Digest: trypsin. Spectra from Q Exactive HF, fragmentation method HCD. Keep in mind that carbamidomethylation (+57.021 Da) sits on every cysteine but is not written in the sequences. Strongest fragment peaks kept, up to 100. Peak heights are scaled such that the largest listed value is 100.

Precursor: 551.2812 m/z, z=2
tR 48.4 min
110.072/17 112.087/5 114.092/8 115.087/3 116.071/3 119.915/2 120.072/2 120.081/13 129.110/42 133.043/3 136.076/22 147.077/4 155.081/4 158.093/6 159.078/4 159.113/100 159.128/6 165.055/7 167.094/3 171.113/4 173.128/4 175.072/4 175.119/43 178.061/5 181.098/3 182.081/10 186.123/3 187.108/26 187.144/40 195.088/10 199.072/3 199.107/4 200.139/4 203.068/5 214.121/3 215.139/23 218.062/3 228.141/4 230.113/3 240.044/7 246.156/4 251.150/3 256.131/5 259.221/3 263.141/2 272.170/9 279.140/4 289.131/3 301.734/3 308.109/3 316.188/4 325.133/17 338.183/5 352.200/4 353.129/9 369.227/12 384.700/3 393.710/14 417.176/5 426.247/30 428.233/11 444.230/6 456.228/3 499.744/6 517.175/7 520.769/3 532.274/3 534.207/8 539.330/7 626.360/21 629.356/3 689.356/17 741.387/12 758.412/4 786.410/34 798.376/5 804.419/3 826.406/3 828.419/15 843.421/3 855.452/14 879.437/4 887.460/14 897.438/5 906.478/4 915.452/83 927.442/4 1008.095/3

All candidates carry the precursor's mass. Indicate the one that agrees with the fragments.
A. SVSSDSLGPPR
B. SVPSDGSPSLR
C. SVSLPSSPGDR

Chosen: A (SVSSDSLGPPR).

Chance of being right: 0.99
Labelled peaks:
- 175.12: y(1)+
- 272.17: y(2)+
- 369.23: y(3)+
- 426.25: y(4)+
- 539.33: y(5)+
- 626.36: y(6)+
- 741.39: y(7)+
- 828.42: y(8)+
- 915.45: y(9)+
- 187.11: b(2)+
- 927.44: b(10)+
- 158.09: y(1)-NH3+
- 352.20: y(3)-NH3+
- 897.44: y(9)-H2O+
- 256.13: b(3)-H2O+
- 159.11: a(2)+
- 147.08: internal SS-CO
- 155.08: internal GP
- 171.11: internal LG
- 175.07: internal SS
- 203.07: internal SD
- 112.09: imm. R-NH3